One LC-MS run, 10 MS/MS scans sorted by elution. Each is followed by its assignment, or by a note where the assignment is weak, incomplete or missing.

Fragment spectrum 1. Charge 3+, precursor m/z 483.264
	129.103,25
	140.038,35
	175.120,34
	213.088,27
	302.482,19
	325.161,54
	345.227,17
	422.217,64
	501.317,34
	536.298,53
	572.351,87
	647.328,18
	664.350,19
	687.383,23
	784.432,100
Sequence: QGRPPQPDAGVGIR (prob. 99%)
Peak assignments: 175.120 [y1], 345.227 [y3], 501.317 [y5], 572.351 [y6], 687.383 [y7], 784.432 [y8], 536.298 [b5], 664.350 [b6], 325.161 [b3-NH3], 422.217 [b4-NH3], 647.328 [b6-NH3], 213.088 [internal-PD]

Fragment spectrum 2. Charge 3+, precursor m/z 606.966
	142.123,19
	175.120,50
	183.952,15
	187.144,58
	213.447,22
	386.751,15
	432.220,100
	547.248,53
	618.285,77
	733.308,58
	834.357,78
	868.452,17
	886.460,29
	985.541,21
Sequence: ITGEREVTVTDADGAER (prob. 90%)
Peak assignments: 175.120 [y1], 432.220 [y4], 547.248 [y5], 618.285 [y6], 733.308 [y7], 834.357 [y8], 886.460 [b8], 985.541 [b9], 868.452 [b8-H2O], 187.144 [a2]

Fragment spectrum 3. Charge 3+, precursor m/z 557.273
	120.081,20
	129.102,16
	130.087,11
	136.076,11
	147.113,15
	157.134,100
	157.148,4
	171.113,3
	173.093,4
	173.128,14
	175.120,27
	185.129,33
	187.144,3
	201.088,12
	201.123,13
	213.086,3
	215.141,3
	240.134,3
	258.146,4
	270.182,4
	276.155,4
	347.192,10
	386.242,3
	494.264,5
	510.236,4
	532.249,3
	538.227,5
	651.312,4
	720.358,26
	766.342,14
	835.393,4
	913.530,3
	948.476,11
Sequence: ALAEEAHLDPEFAEK (prob. 99%)
Peak assignments: 147.113 [y1], 276.155 [y2], 347.192 [y3], 494.264 [y4], 720.358 [y6], 835.393 [y7], 948.476 [y8], 185.129 [b2], 129.102 [y1-H2O], 130.087 [y1-NH3], 258.146 [y2-H2O], 157.134 [a2], 173.093 [internal-AE-CO], 201.088 [internal-AE], 213.086 [internal-DP], 120.081 [immonium F]

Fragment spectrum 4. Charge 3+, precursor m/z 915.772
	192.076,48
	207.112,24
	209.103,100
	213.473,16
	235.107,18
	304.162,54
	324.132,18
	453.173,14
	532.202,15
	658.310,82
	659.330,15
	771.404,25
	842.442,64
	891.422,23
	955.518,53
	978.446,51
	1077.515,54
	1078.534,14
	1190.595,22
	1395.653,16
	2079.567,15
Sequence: WTDLDGWHRLDEHEIALGAPEER (prob. 90%)
Peak assignments: 304.162 [y2], 658.310 [y6], 771.404 [y7], 842.442 [y8], 955.518 [y9], 1395.653 [b11]

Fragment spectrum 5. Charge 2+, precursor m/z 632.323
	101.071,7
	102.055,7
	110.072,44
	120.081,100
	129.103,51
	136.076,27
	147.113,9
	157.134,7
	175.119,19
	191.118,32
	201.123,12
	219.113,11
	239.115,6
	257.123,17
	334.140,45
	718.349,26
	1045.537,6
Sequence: FADLVYQAVHT (prob. 90%)
Peak assignments: 257.123 [y2], 718.349 [y6], 1045.537 [y9], 219.113 [b2], 334.140 [b3], 102.055 [y1-H2O], 239.115 [y2-H2O], 191.118 [a2], 101.071 [immonium Q], 110.072 [immonium H], 120.081 [immonium F], 136.076 [immonium Y]

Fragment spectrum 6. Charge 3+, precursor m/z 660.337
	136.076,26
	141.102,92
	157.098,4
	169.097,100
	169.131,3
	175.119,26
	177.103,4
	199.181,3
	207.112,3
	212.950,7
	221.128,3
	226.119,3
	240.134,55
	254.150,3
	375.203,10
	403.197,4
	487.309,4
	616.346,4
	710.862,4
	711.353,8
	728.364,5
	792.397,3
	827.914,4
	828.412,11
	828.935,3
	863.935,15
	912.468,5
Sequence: GVPAAYGGFETAIEEVGRR (prob. 90%)
Peak assignments: 175.119 [y1], 487.309 [y4], 616.346 [y5], 710.862 [y13++], 792.397 [y14++], 827.914 [y15++], 157.098 [b2], 254.150 [b3], 728.364 [y6-NH3], 240.134 [internal-PAA], 403.197 [internal-PAAY], 136.076 [immonium Y]

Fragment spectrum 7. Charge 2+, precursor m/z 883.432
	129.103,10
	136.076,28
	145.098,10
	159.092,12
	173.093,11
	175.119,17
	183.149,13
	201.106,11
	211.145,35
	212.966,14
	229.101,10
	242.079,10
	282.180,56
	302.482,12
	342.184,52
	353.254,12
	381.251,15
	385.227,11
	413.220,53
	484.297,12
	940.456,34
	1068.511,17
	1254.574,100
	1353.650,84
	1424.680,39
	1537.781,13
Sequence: MPLAVGEQGPEFSFTR (prob. 90%)
Peak assignments: 175.119 [y1], 940.456 [y8], 1068.511 [y9], 1254.574 [y11], 1353.650 [y12], 1424.680 [y13], 229.101 [b2], 342.184 [b3], 413.220 [b4], 201.106 [a2], 385.227 [a4], 183.149 [internal-PL-CO], 211.145 [internal-PL], 282.180 [internal-PLA], 381.251 [internal-PLAV]

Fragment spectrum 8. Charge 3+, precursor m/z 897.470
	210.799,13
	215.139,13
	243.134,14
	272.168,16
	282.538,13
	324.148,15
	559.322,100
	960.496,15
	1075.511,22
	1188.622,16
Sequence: ELVHWHKPFTQVLDWTNPPFAK (prob. 30%); alternatively ELVHWHKPFTQVIDWTNPPFAK (prob. 30%)
Peak assignments (best match): 559.322 [y5], 960.496 [y8], 1075.511 [y9], 1188.622 [y10], 243.134 [b2], 215.139 [a2], 324.148 [internal-HW]

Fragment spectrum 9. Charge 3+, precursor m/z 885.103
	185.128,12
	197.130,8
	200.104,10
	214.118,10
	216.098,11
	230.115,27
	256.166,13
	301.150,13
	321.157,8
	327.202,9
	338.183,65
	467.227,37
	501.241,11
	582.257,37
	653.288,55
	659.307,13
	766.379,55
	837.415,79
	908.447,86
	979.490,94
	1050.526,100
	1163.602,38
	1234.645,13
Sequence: TAGAFANAQTAESAGAAIAAAALADEYR (prob. 90%)
Peak assignments: 338.183 [y2], 467.227 [y3], 582.257 [y4], 653.288 [y5], 766.379 [y6], 837.415 [y7], 908.447 [y8], 979.490 [y9], 1050.526 [y10], 1163.602 [y11], 1234.645 [y12], 230.115 [b3], 301.150 [b4], 321.157 [y2-NH3], 501.241 [b6-H2O], 185.128 [internal-AI], 200.104 [internal-AQ], 214.118 [internal-AAA], 216.098 [internal-SAG], 256.166 [internal-AAI], 327.202 [internal-AAIA]

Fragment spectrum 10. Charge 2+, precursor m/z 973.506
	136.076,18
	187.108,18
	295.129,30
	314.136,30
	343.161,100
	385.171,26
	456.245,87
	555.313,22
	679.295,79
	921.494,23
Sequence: DVQLVQTGVITLPDTAFE (prob. 90%)
Peak assignments: 295.129 [y2], 679.295 [y6], 343.161 [b3], 456.245 [b4], 555.313 [b5], 187.108 [a2], 314.136 [internal-PDT], 385.171 [internal-PDTA]

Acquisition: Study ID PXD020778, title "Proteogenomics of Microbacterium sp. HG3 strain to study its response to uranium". Sampled organism(s): Microbacterium sp. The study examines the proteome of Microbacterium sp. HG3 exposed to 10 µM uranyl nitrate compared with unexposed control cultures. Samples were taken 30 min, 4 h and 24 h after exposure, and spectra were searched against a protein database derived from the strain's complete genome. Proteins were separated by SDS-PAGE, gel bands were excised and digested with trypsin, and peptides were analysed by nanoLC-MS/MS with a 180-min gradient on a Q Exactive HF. Sample conditions: strain: HG3. The protease here was trypsin. Mass spectrometer used: Q Exactive HF.